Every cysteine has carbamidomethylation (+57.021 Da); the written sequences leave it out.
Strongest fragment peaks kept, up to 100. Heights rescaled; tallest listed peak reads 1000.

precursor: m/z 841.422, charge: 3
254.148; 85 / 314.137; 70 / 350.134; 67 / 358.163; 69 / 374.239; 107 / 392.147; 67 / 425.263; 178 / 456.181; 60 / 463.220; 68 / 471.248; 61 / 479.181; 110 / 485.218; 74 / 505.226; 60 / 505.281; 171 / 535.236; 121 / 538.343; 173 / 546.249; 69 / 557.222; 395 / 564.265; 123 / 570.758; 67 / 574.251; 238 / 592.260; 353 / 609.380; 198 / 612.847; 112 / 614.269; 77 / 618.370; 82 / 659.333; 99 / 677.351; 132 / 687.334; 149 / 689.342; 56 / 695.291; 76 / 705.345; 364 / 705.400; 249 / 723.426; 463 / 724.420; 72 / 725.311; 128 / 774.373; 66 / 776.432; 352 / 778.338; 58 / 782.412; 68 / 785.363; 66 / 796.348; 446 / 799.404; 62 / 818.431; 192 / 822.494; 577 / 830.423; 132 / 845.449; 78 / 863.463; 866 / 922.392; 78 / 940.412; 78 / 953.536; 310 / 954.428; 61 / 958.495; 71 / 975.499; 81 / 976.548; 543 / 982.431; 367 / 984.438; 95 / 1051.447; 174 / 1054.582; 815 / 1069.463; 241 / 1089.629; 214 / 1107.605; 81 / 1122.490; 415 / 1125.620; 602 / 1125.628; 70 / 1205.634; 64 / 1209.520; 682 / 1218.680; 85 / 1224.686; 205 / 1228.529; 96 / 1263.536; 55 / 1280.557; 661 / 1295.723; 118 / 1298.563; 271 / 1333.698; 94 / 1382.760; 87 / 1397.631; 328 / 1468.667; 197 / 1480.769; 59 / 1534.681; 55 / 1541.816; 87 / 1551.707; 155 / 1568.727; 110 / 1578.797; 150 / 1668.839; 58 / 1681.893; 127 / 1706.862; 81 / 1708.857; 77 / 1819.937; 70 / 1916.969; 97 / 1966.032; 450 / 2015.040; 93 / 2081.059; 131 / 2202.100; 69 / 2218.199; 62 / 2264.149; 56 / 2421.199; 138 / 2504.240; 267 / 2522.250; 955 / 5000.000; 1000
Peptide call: TPDQDPAAWSASAVATMVNALHIR
Estimated probability: 99%
Modified residues: none; Elemental formula: C109H172N32O35S; Theoretical neutral mass: 2521.2384 Da; Backbone bonds with an ion: 19 of 23; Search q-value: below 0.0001; Stretches of unproven order: P2-D3, P6-A7, H22-R24
Interpreted peaks: 425.26 (y3) | 538.34 (y4) | 609.38 (y5) | 723.43 (y6) | 822.49 (y7) | 953.54 (y8) | 1054.58 (y9) | 1125.62 (y10) | 1224.69 (y11) | 612.85 (y11²⁺) | 1295.72 (y12) | 1382.76 (y13) | 1966.03 (y19) | 2081.06 (y20) | 2421.20 (y23) | 314.14 (b3) | 557.22 (b5) | 725.31 (b7) | 796.35 (b8) | 982.43 (b9) | 1069.46 (b10) | 1298.56 (b13) | 1397.63 (b14) | 1468.67 (b15) | 1107.61 (y10-H2O) | 778.34 (b8-H2O) | 1051.45 (b10-H2O) | 1122.49 (b11-H2O) | 1209.52 (b12-H2O) | 1280.56 (b13-H2O) | 1551.71 (b16-H2O) | 954.43 (a9) | 2522.25 (parent)
Probable second peptide in the scan: YVDEVVIGAPYSVTMELINHFK, 3+, precursor 842.10. Ions: 705.35 (b6) | 818.43 (b7) | 1578.80 (y13) | 1706.86 (y15) | 1819.94 (y16)

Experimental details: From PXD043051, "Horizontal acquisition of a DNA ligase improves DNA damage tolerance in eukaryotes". The sample was prepared from Adineta vaga. Proteins were proteolysed with trypsin. Tandem mass spectra were obtained on timsTOF Pro.